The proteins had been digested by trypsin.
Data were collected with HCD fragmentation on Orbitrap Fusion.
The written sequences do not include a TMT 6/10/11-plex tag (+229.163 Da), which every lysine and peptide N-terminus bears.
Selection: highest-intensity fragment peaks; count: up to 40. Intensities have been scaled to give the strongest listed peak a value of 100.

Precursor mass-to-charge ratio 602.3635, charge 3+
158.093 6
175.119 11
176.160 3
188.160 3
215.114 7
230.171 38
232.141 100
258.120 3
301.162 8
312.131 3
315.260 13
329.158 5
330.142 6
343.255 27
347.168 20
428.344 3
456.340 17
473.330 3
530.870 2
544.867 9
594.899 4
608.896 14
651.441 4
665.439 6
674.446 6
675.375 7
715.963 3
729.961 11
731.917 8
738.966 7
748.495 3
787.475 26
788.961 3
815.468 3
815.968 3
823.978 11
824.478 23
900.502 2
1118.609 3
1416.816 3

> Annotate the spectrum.
175.119 -> y1 +R; 232.141 -> y2 +G; 347.168 -> y3 +D; 675.375 -> y10^2+; 731.917 -> y11^2+ +I; 343.255 -> b1 +L; 456.340 -> b2 +I; 674.446 -> b4 +FA; 544.867 -> b6^2+ +GK; 608.896 -> b7^2+ +Q; 665.439 -> b8^2+ +L; 729.961 -> b9^2+ +E; 787.475 -> b10^2+ +D; 158.093 -> y1-17; 215.114 -> y2-17; 329.158 -> y3-18; 330.142 -> y3-17; 315.260 -> a1; 428.344 -> a2; 230.171 -> tag ion

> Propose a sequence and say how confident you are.
LIFAGKQLEDGR - 0.99

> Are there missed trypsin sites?
1 in total, after K6.

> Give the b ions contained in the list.
b1, b2, b4, b6, b7, b8, b9 and b10.

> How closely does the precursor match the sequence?
The mass error is +4.1 ppm, as the calculated m/z is 602.3610.

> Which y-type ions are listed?
y1, y2, y3, y10 and y11.